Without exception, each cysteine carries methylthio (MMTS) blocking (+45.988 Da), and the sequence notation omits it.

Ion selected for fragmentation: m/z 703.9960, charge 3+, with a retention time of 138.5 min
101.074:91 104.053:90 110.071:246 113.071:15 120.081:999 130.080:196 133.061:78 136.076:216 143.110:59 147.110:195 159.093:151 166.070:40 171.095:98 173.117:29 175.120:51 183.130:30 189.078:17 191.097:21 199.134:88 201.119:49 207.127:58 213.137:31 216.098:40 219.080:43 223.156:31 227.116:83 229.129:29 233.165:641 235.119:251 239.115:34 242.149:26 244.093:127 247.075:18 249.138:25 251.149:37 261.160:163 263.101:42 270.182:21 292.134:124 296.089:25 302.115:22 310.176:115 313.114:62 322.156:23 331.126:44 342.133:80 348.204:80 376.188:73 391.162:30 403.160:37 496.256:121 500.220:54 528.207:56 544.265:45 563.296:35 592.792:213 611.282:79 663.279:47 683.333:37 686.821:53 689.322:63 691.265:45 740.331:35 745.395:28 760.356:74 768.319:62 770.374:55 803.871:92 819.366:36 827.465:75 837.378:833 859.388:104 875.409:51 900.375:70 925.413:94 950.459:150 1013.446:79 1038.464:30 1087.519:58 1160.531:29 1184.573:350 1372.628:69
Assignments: y2 +YK at 310.176, y3 +W at 496.256, y4 +D at 611.282, y5 +E at 740.331, y6 +P at 837.378, y7 +I at 950.459, y8 +H at 1087.519, y8 2+ at 544.265, y9 +P at 1184.573, y9 2+ at 592.792, y11 +GM at 1372.628, y11 2+ at 686.821, y12 2+ +F at 760.356, y13 2+ +S at 803.871, y15 2+ +DQ at 925.413, b2 +LF at 261.160, b3 +D at 376.188, b10 at 1160.531, y6-H2O at 819.366, y14-NH3 2+ at 859.388, a2 at 233.165, int QS at 216.098, int HI-CO at 223.156, int PH at 235.119, int DQ at 244.093, int HI at 251.149, int FD at 263.101, int DW at 302.115, int DQS-H2O at 313.114, int DQS at 331.126, int PED at 342.133, int PHI at 348.204, int FDQ at 391.162, int PEDW at 528.207, int PHIPED at 689.322, imm M at 104.053, imm H at 110.071, imm F at 120.081, imm Y at 136.076, imm W at 159.093
Call: LFDQSFGMPHIPEDWYK
ID confidence: very strong, 99%
Other possibilities: nothing close
Mods: none
Calculated monoisotopic mass: 2108.9666 Da
Backbone bonds with an ion: 13 of 16
From protein: Heat shock protein beta-1 (HSPB1, Q00649)
Organism: Gallus gallus

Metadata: The biological material was derived from Gallus gallus. Recorded for this sample: strain: specific-pathogen-free White Leghorn; material: spleen; time: 4 days post-infection. Protease used: trypsin. The experiment used Q Exactive as its mass spectrometer.